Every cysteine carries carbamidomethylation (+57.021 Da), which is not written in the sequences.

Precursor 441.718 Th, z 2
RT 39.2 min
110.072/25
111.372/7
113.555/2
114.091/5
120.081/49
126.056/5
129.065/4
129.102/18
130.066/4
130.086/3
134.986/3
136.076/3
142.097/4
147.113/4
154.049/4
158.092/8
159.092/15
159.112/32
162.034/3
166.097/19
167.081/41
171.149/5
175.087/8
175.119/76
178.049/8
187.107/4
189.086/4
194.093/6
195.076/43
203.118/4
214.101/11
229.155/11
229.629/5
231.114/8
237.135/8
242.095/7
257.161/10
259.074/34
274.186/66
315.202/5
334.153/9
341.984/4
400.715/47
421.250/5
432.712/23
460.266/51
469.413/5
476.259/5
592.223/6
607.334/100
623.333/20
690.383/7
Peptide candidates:
* QM(ox)FWVR - 0.98
Modifications: oxidation on M2
Calculated monoisotopic mass: 881.4218 Da
Matched intensity: 52%
Protein's organism: Homo sapiens
Marked peaks: 120.081 [immonium F]; 158.092 [y1-NH3+]; 159.092 [immonium W]; 175.119 [y1+]; 257.161 [y2-NH3+]; 259.074 [b2-NH3+]; 274.186 [y2+]; 334.153 [FW internal]; 432.712 [precursor-H2O++]; 460.266 [y3+]; 592.223 [b4-NH3+]; 607.334 [y4+]

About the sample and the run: In terms of species, the sample is from Homo sapiens. Digested with trypsin. Fragmentation type: HCD.